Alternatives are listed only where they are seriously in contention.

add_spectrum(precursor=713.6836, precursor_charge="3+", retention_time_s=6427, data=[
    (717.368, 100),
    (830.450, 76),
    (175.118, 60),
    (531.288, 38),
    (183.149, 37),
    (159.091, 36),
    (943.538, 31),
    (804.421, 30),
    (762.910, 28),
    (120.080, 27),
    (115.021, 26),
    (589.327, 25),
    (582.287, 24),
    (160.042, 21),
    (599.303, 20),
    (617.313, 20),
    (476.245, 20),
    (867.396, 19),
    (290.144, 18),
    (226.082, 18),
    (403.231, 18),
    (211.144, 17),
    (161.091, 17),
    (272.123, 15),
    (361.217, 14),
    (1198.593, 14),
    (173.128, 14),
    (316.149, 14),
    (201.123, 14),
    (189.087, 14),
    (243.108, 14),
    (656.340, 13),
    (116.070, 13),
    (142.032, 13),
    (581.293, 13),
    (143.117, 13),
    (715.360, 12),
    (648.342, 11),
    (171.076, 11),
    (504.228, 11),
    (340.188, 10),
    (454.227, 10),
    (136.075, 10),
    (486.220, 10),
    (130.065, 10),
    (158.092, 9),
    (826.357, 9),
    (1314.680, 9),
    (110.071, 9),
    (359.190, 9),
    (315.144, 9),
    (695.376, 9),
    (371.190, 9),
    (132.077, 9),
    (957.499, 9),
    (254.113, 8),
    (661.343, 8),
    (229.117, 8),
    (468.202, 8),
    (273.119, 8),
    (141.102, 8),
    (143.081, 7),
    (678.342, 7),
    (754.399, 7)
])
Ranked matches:
* QEEVEQTPLQ(-nh3)EALNQLMR - 0.30
What each peak is: 158.092: y1-NH3; 175.118: y1; 468.202: b4-H2O; 486.220: b4; 648.342: y11^2; 661.343: y5; 826.357: b7-H2O

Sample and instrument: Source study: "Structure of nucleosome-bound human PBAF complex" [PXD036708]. Species sampled: Homo sapiens. Conditions of this sample: strain: Expi293F; material: purified recombinant PBAF complex bound to acetylated nucleosome; treatment: DSS cross-linking with ADP-BeF3. Proteins were cut into peptides with trypsin. For these measurements the instrument was Q Exactive and fragmentation was done by HCD.